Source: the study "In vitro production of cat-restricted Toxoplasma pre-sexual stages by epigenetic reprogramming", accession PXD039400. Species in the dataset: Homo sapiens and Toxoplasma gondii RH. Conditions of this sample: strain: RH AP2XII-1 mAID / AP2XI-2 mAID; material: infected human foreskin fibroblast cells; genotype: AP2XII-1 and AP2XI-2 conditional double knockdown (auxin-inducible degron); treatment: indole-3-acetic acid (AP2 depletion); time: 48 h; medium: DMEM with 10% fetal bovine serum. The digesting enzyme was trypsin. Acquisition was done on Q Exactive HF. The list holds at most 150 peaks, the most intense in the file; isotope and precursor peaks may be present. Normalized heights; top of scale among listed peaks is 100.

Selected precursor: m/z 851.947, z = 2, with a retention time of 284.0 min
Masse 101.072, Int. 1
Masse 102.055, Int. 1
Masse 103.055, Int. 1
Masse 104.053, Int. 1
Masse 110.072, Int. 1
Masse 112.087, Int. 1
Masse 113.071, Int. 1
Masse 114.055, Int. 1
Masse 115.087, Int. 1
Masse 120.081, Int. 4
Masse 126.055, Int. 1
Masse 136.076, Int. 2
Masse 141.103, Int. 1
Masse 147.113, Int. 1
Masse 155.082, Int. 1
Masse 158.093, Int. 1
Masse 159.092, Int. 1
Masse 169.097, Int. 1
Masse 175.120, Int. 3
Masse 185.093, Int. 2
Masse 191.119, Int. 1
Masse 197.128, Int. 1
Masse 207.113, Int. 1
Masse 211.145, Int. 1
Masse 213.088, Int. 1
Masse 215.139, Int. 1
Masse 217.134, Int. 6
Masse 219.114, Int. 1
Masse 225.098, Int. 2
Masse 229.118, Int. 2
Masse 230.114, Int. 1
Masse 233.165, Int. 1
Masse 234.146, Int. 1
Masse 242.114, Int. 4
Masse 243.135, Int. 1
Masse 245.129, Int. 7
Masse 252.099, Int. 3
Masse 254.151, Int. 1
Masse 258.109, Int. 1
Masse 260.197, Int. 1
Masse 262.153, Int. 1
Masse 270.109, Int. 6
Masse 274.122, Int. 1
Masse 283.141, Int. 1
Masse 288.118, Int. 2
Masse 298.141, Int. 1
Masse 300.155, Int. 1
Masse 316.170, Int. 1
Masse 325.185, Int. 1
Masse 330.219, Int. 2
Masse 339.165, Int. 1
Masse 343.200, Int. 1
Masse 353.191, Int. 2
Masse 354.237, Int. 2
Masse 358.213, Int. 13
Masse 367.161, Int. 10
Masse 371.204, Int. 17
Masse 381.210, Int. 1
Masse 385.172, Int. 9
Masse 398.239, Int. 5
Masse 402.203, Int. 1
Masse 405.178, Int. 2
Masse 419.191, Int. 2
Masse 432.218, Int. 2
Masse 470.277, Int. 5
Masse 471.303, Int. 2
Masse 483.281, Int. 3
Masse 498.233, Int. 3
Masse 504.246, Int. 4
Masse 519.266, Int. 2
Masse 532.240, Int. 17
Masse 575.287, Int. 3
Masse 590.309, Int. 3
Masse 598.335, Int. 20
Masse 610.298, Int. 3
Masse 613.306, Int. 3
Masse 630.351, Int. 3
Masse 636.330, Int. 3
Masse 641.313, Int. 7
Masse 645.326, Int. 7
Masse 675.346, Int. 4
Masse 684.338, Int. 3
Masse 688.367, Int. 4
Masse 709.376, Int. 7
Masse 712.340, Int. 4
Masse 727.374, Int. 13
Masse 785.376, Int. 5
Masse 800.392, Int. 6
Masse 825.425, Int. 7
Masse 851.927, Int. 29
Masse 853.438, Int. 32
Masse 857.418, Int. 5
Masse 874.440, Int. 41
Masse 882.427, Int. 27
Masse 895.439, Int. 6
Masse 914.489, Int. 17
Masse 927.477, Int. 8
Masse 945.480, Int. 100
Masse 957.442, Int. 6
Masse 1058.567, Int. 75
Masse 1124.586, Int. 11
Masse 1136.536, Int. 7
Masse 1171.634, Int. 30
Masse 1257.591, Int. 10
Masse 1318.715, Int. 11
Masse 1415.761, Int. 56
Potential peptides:
1. (+42.01)-ASSPFLLAFEGAVHSK, firm, 99%
PTMs: acetylation on the N-terminus; Elemental formula: C79H119N19O23; Theoretical neutral mass: 1701.8726 Da; Intensity explained: 64%; Bond coverage: 13 of 15; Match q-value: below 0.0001; Precursor neutral mass: 1701.879 Da
Peak identities:
y(9)	945.480
y(10)	1058.567
y(13)	1415.761
y(8)	874.440
y(11)	1171.634
y(6)	598.335
y(3)	371.204
b(5)	532.240
y(7)	727.374
internal PFL	358.213
y(12)	1318.715
b(4)-H2O	367.161
b(4)	385.172
y(9)-H2O	927.477
internal PF	245.129
b(6)	645.326
b(3)-H2O	270.109
internal PF-CO	217.134
y(8)-NH3	857.418
y(4)	470.277
a(5)	504.246
imm. F	120.081
y(3)-H2O	353.191
internal AFEG	405.178
internal SP	185.093
internal HS	225.098
b(3)	288.118
internal SSPF	419.191
imm. H	110.072
y(2)	234.146
y(1)	147.113
internal EGA	258.109
internal AF	219.114
internal AF-CO	191.119
b(1)	114.055
imm. E	102.055